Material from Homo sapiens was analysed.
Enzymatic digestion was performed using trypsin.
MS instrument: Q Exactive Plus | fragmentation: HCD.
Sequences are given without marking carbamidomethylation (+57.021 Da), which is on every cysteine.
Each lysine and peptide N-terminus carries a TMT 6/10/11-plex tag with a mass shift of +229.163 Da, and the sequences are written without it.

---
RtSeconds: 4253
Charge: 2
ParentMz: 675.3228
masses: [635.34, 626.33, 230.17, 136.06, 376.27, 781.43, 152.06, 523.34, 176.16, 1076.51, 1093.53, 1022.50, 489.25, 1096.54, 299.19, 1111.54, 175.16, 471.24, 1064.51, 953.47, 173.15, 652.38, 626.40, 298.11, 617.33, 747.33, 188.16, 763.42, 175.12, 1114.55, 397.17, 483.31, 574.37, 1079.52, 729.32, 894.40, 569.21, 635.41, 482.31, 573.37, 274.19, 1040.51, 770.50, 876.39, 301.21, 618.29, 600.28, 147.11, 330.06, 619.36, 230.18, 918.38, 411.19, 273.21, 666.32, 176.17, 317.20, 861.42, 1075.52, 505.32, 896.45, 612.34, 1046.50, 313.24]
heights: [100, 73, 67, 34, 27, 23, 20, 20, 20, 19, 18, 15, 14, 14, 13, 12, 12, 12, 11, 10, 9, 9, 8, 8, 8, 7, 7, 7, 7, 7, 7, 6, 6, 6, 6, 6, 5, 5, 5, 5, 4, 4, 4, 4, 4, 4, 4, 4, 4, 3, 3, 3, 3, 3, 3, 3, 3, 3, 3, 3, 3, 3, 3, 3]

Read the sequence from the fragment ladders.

The uncharged mass of the precursor at m/z 675.3228 (2+) is 1348.631 Da.

The y series goes from the C-terminus, and its starting value is water plus a proton (19.018):
y1 376.27: +357.25 = K(+229.16)
y2 523.34: +147.07 = F
y3 652.38: +129.04 = E
y4 781.43: +129.05 = E
y5 896.45: +115.02 = D
y6 953.47: +57.02 = G
Remaining mass between the last y ion and MH+: 396.17 = S(+79.97) with the terminal +229.16

b ions read from the N-terminal end; the starting point is a proton (1.007):
b1 397.17: +396.16 = S(+79.97) with the terminal +229.16
b3 569.21: +172.04 = a gap consistent with D + G

Matched peptide: S(+79.97)GDEEFK. Calculated mass: 1348.632 Da.

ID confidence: very strong
Peak annotations: 376.27 y1 +K, 523.34 y2 +F, 652.38 y3 +E, 781.43 y4 +E, 896.45 y5 +D, 953.47 y6 +G, 397.17 b1 +S(+79.97), 569.21 b3 +GD, 763.42 y4-H2O, 471.24 b3-H3PO4, 600.28 b4-H3PO4, 729.32 b5-H3PO4, 876.39 b6-H3PO4, 626.33 p-H3PO4++, 666.32 p-H2O++, 230.17 cleaved tag